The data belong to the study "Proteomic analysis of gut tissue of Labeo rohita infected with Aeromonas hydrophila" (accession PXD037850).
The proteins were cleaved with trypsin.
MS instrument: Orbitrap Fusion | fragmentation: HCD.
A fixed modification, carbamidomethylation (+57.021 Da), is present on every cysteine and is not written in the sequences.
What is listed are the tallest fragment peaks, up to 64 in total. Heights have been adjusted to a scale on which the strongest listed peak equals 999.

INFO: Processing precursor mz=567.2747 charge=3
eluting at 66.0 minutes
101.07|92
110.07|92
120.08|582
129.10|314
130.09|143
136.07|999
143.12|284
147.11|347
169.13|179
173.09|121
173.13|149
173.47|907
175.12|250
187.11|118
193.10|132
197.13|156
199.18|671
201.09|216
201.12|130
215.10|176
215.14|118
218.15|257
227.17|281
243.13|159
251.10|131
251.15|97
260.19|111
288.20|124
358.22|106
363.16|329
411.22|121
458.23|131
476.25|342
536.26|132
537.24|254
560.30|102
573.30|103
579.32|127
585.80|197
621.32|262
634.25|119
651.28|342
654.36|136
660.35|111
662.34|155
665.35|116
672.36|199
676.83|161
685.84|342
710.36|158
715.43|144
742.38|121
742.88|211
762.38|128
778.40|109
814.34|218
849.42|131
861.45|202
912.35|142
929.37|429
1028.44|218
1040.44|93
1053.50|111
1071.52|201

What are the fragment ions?
Y immonium (136.07), y7 (929.37), b4 (476.25), y5 (651.28), b3 (363.16), y4 (537.24), y1 (175.12), y8 (1028.44), y6 (814.34), b6 (672.36), b6-18 (654.36), b4-18 (458.23), y5-17 (634.25), b5 (573.30), a1 (101.07)

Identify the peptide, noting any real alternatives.
QAYLPVVDYNTCTR
Probability: 0.99

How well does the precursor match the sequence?
Using the theoretical m/z of 567.2751, one obtains an error of -0.8 ppm.

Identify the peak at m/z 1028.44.
The peak at m/z 1028.44 comes from y8, that is, the last 8 residues (VDYNTCTR), charge 1+.

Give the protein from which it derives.
pancreatic elastase (ROHU_002227, A0A498NIE7), residues 176 to 189.

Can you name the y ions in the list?
y1, y4, y5, y6, y7 and y8.